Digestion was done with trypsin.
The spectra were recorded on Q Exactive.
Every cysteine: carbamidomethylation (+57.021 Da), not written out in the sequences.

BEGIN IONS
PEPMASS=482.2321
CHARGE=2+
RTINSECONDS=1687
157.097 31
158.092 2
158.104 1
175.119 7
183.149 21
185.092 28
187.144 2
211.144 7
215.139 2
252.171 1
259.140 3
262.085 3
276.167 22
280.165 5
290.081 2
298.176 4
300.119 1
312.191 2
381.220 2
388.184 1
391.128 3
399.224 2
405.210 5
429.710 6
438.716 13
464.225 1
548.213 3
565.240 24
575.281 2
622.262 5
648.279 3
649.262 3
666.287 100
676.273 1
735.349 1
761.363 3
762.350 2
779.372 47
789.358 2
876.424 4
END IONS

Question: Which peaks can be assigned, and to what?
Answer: 157.10: a2 | 158.09: y1-NH3 | 175.12: y1 | 183.15: int. PI-CO | 185.09: b2 | 187.14: int. IT-CO | 211.14: int. PI | 215.14: int. IT | 259.14: y2-NH3 | 262.09: int. TC | 276.17: y2 | 280.17: b3-H2O | 290.08: int. CE | 298.18: b3 | 312.19: int. PIT | 388.18: y3-NH3 | 391.13: int. TCE | 399.22: b4 | 405.21: y3 | 429.71: y7-H2O 2+ | 438.72: y7 2+ | 548.21: y4-NH3 | 565.24: y4 | 648.28: y5-H2O | 649.26: y5-NH3 | 666.29: y5 | 761.36: y6-H2O | 762.35: y6-NH3 | 779.37: y6 | 876.42: y7

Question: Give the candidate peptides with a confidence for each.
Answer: SPITCETR
Match probability: 99%
Other contenders: none close

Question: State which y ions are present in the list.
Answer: y1, y2, y3, y4, y5, y6 and y7.

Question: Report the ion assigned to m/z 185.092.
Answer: The annotation at m/z 185.092 is b2, which stands for the first 2 residues (SP), charge 1+.

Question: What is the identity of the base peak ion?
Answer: m/z 666.287 represents y5, namely the last 5 residues (TCETR), charge 1+.

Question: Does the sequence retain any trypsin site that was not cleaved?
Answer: None present.